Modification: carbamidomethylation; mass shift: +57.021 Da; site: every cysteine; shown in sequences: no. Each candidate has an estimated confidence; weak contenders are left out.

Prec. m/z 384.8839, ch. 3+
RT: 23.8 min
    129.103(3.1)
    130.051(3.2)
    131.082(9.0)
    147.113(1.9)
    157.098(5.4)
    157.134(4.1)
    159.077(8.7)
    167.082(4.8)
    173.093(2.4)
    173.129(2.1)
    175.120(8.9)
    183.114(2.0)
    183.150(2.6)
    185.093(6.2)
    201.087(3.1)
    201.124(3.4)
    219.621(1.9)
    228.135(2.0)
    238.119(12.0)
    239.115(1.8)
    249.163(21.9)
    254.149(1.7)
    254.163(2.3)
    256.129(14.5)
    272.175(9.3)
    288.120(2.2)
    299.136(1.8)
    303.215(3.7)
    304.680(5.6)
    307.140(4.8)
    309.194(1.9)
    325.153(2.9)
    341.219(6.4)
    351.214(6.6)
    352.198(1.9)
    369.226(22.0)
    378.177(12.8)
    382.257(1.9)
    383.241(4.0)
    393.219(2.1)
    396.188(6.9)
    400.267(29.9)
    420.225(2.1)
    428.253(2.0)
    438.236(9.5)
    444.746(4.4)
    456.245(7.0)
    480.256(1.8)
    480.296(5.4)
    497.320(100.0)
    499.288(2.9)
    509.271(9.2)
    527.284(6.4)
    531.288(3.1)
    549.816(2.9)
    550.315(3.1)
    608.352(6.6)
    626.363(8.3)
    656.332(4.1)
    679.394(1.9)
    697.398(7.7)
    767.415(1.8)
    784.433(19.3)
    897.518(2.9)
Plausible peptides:
  PSALSAEPPRK (99%)
Modifications: none
Elemental formula: C50H85N15O16
Calculated monoisotopic mass: 1151.6299 Da
Intensity explained: 76%
Bond coverage: 9 of 10
From protein: Uncharacterized protein (CHLRE_13g567600v5, A8HRZ4)
Order taken from the database: P1-S2
Identified fragments: 129.103 = y1-H2O, 131.082 = int. SA-CO, 147.113 = y1, 157.098 = a2, 159.077 = int. SA, 167.082 = b2-H2O, 173.093 = int. AE-CO, 173.129 = int. LS-CO, 183.114 = int. LS-H2O, 185.093 = b2, 201.087 = int. AE, 201.124 = int. LS, 228.135 = a3, 238.119 = b3-H2O, 249.163 = y4(2+), 254.163 = int. PR, 256.129 = b3, 288.120 = int. SAE, 303.215 = y2, 304.680 = y5-H2O(2+), 351.214 = int. PPR, 382.257 = y3-H2O, 383.241 = y3-NH3, 400.267 = y3, 428.253 = a5, 438.236 = b5-H2O, 456.245 = b5, 480.256 = int. EPPR, 480.296 = y4-NH3, 497.320 = y4, 499.288 = a6, 509.271 = b6-H2O, 527.284 = b6, 608.352 = y5-H2O, 626.363 = y5, 656.332 = b7, 679.394 = y6-H2O, 697.398 = y6, 784.433 = y7, 897.518 = y8

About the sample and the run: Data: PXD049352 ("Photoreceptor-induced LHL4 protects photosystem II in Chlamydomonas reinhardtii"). The biological source of the sample is Chlamydomonas reinhardtii. Mildly lysed cells crosslinked with DMTMM, thylakoids purified and separated by BN-PAGE; LHL4 bands excised, re-crosslinked, in-gel digested; 180 min LC gradient, Orbitrap Exploris 480, stepped HCD, charge 3-8. The digestion used trypsin. The mass spectrometer was Orbitrap Exploris 480.